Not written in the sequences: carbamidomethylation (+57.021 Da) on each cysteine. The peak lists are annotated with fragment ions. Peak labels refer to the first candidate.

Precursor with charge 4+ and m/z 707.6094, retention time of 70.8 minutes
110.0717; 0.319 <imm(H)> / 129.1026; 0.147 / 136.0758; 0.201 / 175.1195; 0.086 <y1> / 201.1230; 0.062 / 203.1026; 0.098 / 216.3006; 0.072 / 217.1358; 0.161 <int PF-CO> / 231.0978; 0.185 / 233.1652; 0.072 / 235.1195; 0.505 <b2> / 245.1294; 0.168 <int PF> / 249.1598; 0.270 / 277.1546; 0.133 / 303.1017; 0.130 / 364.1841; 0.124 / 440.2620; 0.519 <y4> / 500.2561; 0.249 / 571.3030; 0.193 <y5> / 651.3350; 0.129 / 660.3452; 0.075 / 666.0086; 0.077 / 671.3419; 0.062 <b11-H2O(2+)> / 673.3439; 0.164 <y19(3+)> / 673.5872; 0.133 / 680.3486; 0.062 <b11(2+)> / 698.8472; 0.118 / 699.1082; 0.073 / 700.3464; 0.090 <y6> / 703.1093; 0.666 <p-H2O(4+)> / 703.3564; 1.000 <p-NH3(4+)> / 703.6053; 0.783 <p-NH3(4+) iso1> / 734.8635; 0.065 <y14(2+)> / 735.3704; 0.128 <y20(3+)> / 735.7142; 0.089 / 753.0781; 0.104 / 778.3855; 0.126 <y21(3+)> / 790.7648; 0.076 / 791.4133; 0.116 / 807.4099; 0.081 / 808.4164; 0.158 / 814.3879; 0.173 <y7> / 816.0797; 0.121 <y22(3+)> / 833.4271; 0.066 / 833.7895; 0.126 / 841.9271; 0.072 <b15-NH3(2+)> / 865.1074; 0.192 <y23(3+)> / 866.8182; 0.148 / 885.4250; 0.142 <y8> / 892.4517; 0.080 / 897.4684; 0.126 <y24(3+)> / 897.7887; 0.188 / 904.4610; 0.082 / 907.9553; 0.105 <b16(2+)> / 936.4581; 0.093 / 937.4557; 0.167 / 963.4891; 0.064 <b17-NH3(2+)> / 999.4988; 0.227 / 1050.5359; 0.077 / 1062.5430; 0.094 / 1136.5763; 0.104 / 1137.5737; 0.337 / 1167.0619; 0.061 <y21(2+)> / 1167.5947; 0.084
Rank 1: HPFIEWARPPQPSGVDKANEMPAPR (0.99)
Molecular formula: C127H191N37O35S; Theoretical neutral mass: 2826.4024 Da; Error: +2.2 ppm; Backbone bonds with an ion: 14 of 24; Organism: Mus musculus; Order not fixed by the main ion series: A7-Q11, P12-D16, P22-P24

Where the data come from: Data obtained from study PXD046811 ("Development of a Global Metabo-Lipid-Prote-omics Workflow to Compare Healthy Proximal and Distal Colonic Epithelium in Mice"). Organism(s): Mus musculus. Experimental condition: genotype: wild type; health: healthy. Proteolysis: trypsin. Data were collected with HCD fragmentation on Q Exactive HF-X.